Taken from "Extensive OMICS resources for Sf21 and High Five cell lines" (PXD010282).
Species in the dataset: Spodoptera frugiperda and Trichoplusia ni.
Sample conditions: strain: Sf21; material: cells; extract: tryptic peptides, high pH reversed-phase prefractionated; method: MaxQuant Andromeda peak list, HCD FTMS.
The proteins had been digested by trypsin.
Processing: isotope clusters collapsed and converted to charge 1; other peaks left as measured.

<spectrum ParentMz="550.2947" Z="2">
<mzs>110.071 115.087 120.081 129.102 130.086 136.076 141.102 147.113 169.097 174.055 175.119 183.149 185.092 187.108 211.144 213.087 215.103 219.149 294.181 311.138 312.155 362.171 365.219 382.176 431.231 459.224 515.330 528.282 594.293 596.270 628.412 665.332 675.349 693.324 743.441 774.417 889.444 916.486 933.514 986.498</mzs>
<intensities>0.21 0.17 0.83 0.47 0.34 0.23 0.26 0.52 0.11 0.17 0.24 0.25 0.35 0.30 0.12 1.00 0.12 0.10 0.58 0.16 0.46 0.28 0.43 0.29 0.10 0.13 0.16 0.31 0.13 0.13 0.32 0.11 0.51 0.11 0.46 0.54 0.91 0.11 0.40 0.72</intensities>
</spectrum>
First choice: LPDVFYAFK
Reliability: almost certain
Modified residues: none
Calculated monoisotopic mass: 1098.5750 Da
Precursor mass error: -0.1 ppm
Bond coverage: 8 of 8
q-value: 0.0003
Residues whose order the peaks leave open: none
Fragment matches: 120.081: imm. F, 129.102: y1-H2O, 130.086: y1-NH3, 136.076: imm. Y, 147.113: y1, 183.149: a2, 185.092: int PD-CO, 187.108: int DV-CO, 211.144: b2, 213.087: int PD, 215.103: int DV, 294.181: y2, 311.138: int FY, 312.155: int PDV, 362.171: int DVF, 365.219: y3, 382.176: int FYA, 459.224: int PDVF, 528.282: y4, 675.349: y5, 693.324: int PDVFYA, 774.417: y6, 889.444: y7, 986.498: y8